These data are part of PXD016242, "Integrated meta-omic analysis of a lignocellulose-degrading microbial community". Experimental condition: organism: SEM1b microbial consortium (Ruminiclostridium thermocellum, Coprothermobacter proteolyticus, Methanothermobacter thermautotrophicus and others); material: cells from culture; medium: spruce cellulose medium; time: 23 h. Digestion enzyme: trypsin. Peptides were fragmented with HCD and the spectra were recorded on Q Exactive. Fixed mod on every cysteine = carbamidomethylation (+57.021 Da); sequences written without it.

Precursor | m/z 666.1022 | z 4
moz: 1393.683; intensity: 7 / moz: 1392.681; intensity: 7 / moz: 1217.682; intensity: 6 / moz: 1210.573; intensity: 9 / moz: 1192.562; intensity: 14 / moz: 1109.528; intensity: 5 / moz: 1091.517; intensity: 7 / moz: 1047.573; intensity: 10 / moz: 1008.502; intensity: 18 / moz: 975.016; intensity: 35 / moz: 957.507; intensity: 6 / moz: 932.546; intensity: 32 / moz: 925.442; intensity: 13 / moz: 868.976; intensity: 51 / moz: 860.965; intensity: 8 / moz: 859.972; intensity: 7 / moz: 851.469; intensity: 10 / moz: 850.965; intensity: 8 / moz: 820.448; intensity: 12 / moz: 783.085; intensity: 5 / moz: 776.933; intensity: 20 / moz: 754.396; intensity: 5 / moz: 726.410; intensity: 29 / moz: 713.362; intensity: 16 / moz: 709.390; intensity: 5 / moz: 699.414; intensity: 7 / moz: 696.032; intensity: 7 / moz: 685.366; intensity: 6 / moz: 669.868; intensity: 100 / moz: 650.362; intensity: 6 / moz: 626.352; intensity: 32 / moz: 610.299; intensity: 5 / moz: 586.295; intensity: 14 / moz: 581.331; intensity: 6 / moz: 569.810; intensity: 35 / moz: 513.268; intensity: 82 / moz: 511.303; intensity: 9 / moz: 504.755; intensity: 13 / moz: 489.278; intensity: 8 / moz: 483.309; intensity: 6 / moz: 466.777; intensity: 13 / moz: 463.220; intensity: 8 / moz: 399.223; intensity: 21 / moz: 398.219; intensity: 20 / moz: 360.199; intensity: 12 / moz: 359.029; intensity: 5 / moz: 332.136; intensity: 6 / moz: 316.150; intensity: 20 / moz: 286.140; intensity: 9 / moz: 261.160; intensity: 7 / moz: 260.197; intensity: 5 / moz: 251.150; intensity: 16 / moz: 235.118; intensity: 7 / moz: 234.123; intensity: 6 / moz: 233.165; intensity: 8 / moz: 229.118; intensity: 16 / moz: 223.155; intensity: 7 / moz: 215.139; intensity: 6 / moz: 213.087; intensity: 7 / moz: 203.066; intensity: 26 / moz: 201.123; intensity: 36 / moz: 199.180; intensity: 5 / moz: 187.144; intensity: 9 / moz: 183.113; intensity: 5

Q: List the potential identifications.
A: SDLFLHPDPSTLSILPWRPQ(deam)QGR - 90%

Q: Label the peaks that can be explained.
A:
* 360.199 = y3
* 586.295 = y5
* 513.268 = y8^2
* 569.810 = y9^2
* 626.352 = y10^2
* 669.868 = y11^2
* 726.410 = y12^2
* 776.933 = y13^2
* 820.448 = y14^2
* 868.976 = y15^2
* 975.016 = y17^2
* 696.032 = y18^3
* 203.066 = b2
* 316.150 = b3
* 463.220 = b4
* 713.362 = b6
* 925.442 = b8
* 1109.528 = b10
* 1210.573 = b11
* 1008.502 = y8-17
* 504.755 = y8-17^2
* 859.972 = y15-18^2
* 1091.517 = b10-18
* 1192.562 = b11-18
* 1392.681 = b13-18
* 685.366 = a6
* 183.113 = int LS-18
* 187.144 = int TL-28
* 201.123 = int LS
* 213.087 = int PD
* 215.139 = int TL
* 223.155 = int LH-28
* 229.118 = int DL
* 233.165 = int LF-28
* 235.118 = int HP
* 251.150 = int LH
* 261.160 = int LF
* 286.140 = int PST
* 398.219 = int FLH
* 399.223 = int PSTL
* 511.303 = int LFLH
* 1393.683 = b13-18 isotope

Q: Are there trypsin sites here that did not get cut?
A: It has none.

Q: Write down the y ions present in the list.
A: y3, y5, y8, y9, y10, y11, y12, y13, y14, y15, y17 and y18.